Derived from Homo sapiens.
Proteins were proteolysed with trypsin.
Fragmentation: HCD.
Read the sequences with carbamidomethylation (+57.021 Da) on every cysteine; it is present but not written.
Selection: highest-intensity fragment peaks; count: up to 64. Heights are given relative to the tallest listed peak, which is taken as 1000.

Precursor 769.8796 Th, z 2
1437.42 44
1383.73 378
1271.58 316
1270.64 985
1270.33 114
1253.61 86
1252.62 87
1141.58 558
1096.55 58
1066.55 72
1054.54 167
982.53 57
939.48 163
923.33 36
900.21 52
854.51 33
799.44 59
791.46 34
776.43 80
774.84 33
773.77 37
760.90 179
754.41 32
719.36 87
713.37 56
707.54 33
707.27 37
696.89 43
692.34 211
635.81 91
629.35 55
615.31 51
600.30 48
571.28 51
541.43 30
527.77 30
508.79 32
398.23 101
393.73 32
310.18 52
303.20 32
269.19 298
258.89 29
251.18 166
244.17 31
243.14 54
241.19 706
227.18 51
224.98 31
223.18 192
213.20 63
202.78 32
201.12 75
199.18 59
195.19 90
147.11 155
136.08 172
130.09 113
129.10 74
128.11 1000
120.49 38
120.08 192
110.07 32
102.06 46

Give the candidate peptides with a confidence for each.
[+42.0106]-LLESDYFRYYK
Confidence in the match: 0.99
Competing matches: -

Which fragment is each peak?
- imm. E, 102.06
- imm. F, 120.08
- a1, 128.11
- y1-18, 129.10
- y1-17, 130.09
- imm. Y, 136.08
- y1, 147.11
- a2, 241.19
- internal LE, 243.14
- b2-18, 251.18
- b2, 269.19
- y2, 310.18
- b3, 398.23
- y7(2+), 527.77
- y8(2+), 571.28
- b5, 600.30
- b9(2+), 615.31
- y4, 629.35
- y9(2+), 635.81
- y10(2+), 692.34
- precursor-18(2+), 760.90
- y5, 776.43
- y6, 939.48
- b8, 1066.55